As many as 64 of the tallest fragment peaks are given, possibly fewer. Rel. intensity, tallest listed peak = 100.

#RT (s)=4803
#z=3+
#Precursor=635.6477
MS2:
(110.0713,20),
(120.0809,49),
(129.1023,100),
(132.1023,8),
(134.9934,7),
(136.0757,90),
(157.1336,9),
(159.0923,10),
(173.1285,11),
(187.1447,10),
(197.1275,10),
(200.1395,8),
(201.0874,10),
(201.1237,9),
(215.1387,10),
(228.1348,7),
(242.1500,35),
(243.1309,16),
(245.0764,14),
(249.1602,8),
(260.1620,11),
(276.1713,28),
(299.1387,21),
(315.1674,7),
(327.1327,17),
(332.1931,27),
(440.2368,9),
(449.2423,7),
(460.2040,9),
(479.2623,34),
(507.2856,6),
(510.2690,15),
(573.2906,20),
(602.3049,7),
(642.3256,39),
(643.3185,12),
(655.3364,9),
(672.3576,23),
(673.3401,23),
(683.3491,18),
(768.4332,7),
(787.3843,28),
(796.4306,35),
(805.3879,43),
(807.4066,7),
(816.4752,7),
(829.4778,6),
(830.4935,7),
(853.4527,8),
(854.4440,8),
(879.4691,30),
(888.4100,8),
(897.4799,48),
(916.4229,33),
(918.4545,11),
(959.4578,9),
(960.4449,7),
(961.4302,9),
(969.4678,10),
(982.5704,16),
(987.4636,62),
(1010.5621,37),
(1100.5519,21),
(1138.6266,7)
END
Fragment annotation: {"y3": 332.1931, "y4": 479.2623, "y5": 642.3256, "y6": 805.3879, "b4": 460.2040, "b5": 573.2906, "b6": 672.3576, "b7": 787.3843, "b8": 916.4229, "b9": 987.4636, "b10": 1100.5519, "y3-17": 315.1674, "b6-17": 655.3364, "int KA": 200.1395, "int EA": 201.0874, "int DE": 245.0764, "int FK": 276.1713, "int YY-28": 299.1387, "int YY": 327.1327, "int YFKA": 510.2690, "imm. F": 120.0809, "imm. Y": 136.0757}
Candidate peptides:
1. KDTDIVDEAIYYFKAN (prob. 0.99)
Calculated monoisotopic mass: 1903.9204 Da
Precursor mass error: +0.5 ppm
From protein: Actin-related protein 2/3 complex subunit 3 (ARPC3, O15145)
Residues: 37-52
Protein's organism: Homo sapiens
Residues the ladder does not order: K1-D4, K14-N16

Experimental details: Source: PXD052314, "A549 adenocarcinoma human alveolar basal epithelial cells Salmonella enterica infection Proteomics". The study covers Escherichia coli and Homo sapiens. The samples were not digested with a protease. Measured on Orbitrap Exploris 480 (HCD).